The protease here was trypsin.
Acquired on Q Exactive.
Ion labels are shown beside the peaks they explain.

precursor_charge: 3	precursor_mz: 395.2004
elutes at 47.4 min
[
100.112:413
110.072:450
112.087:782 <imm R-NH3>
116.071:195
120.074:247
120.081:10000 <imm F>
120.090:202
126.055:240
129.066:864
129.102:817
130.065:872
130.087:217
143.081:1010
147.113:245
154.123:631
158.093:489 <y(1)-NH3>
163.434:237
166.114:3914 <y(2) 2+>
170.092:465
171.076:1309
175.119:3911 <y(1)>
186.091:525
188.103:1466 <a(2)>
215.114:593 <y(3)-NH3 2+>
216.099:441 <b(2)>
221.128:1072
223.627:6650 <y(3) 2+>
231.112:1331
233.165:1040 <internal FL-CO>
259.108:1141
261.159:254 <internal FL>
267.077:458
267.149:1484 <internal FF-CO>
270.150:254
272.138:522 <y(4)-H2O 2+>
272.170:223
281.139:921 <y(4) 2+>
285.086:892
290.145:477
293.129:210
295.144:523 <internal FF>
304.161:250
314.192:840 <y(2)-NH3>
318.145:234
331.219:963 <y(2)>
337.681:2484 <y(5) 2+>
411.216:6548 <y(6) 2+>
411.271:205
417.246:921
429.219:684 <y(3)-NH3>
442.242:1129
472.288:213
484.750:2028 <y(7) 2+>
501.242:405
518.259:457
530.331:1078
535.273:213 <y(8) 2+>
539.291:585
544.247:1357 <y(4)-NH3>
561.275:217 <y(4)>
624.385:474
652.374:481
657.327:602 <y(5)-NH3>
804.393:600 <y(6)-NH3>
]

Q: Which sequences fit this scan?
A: NTFFLDDRR
Estimated probability: 99%